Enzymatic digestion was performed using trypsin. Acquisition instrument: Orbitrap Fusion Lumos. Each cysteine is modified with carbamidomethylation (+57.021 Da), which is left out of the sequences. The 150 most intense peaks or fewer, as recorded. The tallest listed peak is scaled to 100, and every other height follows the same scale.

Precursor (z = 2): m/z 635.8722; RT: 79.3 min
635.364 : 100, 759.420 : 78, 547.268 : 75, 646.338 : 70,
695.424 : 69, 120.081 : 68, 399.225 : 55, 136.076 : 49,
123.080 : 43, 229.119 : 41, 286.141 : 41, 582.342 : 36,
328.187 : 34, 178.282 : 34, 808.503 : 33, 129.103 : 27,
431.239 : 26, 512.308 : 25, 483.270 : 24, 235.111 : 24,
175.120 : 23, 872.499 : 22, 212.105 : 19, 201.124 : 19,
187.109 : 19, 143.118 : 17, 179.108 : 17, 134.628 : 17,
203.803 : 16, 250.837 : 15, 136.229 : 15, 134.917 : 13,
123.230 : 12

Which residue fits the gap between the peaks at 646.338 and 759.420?
The interval measures 113.082 and matches leucine or isoleucine (L/I), residue mass 113.084.

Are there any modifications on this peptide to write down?
Yes, it has oxidation on M10.

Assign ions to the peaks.
y1 +R 175.12
y5 547.27
y6 +V 646.34
y7 +L 759.42
y8 +I 872.50
b2 +ID 229.12
b3 +V 328.19
b4 +A 399.23
b5 +I 512.31
y5-CH4SO 483.27
y6-CH4SO 582.34
y7-CH4SO 695.42
y8-CH4SO 808.50
a2 201.12
DVA internal 286.14

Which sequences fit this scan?
IDVAILVGAM(+15.99)PR - almost certain, 98%

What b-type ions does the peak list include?
b2, b3, b4 and b5.

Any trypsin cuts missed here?
None were missed.

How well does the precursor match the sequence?
Error in ppm: +14.4 (calculated m/z 635.8630).

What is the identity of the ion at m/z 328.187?
Ion b3 is the peak at m/z 328.187: the first 3 residues (IDV), charge 1+.